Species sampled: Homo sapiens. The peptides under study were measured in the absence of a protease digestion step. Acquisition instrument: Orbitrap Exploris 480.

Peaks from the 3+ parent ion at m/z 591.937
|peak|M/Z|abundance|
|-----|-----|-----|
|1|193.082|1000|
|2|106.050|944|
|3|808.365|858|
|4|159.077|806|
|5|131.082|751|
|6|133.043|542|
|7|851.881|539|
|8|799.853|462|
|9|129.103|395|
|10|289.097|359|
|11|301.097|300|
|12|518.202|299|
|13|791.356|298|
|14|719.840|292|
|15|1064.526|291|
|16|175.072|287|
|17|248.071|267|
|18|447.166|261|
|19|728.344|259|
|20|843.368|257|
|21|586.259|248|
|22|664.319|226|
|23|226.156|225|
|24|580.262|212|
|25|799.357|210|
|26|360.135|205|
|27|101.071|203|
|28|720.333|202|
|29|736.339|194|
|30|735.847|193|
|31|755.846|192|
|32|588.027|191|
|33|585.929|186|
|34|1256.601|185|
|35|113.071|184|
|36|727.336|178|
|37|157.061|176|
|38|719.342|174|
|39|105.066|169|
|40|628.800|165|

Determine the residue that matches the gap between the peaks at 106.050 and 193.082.
Peak-to-peak difference 87.032; matches serine (S), residue mass 87.032.

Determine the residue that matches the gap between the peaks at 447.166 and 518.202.
The residue matching the gap of 71.036 is alanine (A), residue mass 71.037.

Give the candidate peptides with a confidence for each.
ASC(+57.02)QAPKTFKSC(+57.02)SQSS
Estimated confidence: 99%

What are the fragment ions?
Q immonium at 101.071; y1+ at 106.050; a2+ at 131.082; C(cam) immonium at 133.043; b2+ at 159.077; y2-H2O+ at 175.072; y2+ at 193.082; PK internal at 226.156; SC(+57.02) internal at 248.071; C(+57.02)Q internal at 289.097; b3-H2O+ at 301.097; C(+57.02)QA internal at 360.135; b4+ at 447.166; b5+ at 518.202; precursor-H2O+++ at 585.929; precursor-NH3+++ at 586.259; y11++ at 628.800; y12++ at 664.319; y13-H2O++ at 719.342; y13-NH3++ at 719.840; b13++ at 727.336; y13++ at 728.344; b14++ at 791.356; y14-H2O++ at 799.357; y14-NH3++ at 799.853; y14++ at 808.365; y15-NH3++ at 843.368; y15++ at 851.881; y11+ at 1256.601

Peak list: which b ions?
b2, b4, b5, b13 and b14.

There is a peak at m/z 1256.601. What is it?
m/z 1256.601 is assigned as y11+, that is, the last 11 residues (PKTFKSCSQSS), charge 1+.

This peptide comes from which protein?
Mucin-6 (MUC6, Q6W4X9), residues 762 to 777.